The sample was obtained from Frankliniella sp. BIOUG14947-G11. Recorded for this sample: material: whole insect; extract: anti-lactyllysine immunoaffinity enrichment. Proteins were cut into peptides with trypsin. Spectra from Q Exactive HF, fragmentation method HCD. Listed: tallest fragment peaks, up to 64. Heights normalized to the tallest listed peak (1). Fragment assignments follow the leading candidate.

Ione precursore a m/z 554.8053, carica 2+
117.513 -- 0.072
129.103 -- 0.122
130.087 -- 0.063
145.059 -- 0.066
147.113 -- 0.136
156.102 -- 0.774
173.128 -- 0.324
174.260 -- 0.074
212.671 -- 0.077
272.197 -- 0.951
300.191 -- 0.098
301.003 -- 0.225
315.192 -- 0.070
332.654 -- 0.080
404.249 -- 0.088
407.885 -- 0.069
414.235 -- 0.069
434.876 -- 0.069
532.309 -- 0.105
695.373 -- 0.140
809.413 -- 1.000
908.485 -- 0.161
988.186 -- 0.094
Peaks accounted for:
mz,ion
129.103,y1-18
130.087,y1-17
147.113,y1
173.128,a1
272.197,a2
300.191,b2
404.249,y4
414.235,b3
532.309,y5
695.373,y6
809.413,y7
908.485,y8
Top hit: K[Lactyl]VNYQTGVK (0.90)
Molecular formula: C49H81N13O16; Explained intensity: 66%; Bonds covered: 6 of 8; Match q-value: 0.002